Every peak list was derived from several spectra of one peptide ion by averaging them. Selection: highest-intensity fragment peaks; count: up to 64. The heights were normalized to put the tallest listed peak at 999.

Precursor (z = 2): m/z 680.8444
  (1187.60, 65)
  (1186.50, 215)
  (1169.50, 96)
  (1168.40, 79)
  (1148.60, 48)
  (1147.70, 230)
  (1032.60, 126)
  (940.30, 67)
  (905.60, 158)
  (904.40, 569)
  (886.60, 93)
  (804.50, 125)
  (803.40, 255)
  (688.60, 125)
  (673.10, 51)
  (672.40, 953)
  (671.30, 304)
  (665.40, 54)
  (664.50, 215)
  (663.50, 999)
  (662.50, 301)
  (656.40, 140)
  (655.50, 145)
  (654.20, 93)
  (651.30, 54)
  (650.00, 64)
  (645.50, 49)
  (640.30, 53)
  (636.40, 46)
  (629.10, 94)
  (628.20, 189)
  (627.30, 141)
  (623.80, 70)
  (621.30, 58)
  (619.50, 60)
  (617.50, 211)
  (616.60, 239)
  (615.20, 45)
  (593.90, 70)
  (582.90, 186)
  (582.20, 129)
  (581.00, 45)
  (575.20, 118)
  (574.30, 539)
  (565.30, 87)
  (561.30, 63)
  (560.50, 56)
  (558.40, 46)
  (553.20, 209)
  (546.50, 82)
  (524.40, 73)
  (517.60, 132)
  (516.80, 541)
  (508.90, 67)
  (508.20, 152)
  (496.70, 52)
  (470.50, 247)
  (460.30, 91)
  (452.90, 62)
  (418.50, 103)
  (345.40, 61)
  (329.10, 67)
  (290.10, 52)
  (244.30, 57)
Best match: NVDKTDAAQKDR
Confidence: 99%
Mods: none
Chemical formula: C54H93N19O22
Theoretical neutral mass: 1359.6743 Da
Explained intensity: 35%
Bonds covered: 10 of 11
From protein: Chaperone SurA (surA, P0ABZ6)
Location: 385-396
Protein's organism: Escherichia coli
Fragment annotation: 290.10 = y2, 329.10 = b3, 418.50 = y3, 452.90 = y8^2, 516.80 = y9^2, 546.50 = y4, 558.40 = b5, 574.30 = y10^2, 623.80 = y11^2, 688.60 = y6, 803.40 = y7, 804.50 = y7 isotope, 904.40 = y8, 905.60 = y8 isotope, 1032.60 = y9, 1147.70 = y10, 1148.60 = y10 isotope, 1169.50 = b11-NH3, 1186.50 = b11, 1187.60 = b11 isotope

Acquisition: Sampled organism(s): Escherichia coli. Peptides were fragmented with CID. Fragments were measured at unit resolution, so match them within 0.5 m/z.